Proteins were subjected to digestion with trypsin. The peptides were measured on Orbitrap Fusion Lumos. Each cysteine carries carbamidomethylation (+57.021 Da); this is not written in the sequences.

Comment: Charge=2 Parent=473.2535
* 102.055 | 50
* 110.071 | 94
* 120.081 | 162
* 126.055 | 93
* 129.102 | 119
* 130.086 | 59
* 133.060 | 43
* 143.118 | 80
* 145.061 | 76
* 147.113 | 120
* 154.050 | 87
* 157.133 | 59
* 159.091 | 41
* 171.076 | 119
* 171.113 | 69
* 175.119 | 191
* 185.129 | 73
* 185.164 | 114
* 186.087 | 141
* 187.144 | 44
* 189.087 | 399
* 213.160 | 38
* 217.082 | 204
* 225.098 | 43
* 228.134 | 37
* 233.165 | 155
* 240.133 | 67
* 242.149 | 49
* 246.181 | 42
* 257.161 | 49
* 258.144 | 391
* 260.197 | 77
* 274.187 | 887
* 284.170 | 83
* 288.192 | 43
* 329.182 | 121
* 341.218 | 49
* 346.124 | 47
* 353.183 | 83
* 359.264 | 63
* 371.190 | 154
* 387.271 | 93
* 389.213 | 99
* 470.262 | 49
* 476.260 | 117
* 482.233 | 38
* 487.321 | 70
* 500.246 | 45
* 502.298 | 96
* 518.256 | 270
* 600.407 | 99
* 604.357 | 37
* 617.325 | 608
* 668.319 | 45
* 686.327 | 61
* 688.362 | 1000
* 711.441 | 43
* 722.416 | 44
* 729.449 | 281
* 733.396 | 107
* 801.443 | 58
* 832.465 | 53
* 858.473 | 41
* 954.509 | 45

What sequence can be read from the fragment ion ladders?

The precursor is at m/z 473.2535, its charge is 2+, and its neutral mass is 944.492 Da.

y series, C-terminal residue first, counted from water plus a proton (19.018):
y1 175.119: +156.101 = R
y2 274.187: +99.068 = V
y3 389.213: +115.026 = D
y4 518.256: +129.043 = E
y5 617.325: +99.069 = V
y6 688.362: +71.037 = A
y7 801.443: +113.081 = L/I
y8 858.473: +57.030 = G
MH+ - last y ion: 87.03 = S

The b series goes from the N-terminus, and its starting value is a proton (1.007):
b2 145.061: +144.054 = a gap, perhaps G + S
b3 258.144: +113.083 = L/I
b4 329.182: +71.038 = A

Answer: the peptide is SGLAVEDVR, with calculated mass 944.493 Da. The ladders do not distinguish L from I.

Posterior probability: 0.99
Explained peaks:
imm(E): 102.055
internal GL-CO: 143.118
b2: 145.061
internal LA-CO: 157.133
internal GL: 171.113
y1: 175.119
internal LA: 185.129
b3-H2O: 240.133
internal GLA: 242.149
y2-NH3: 257.161
b3: 258.144
y2: 274.187
b4: 329.182
internal GLAV: 341.218
y3: 389.213
y4-H2O: 500.246
y4: 518.256
y5: 617.325
y6: 688.362
y7: 801.443
y8: 858.473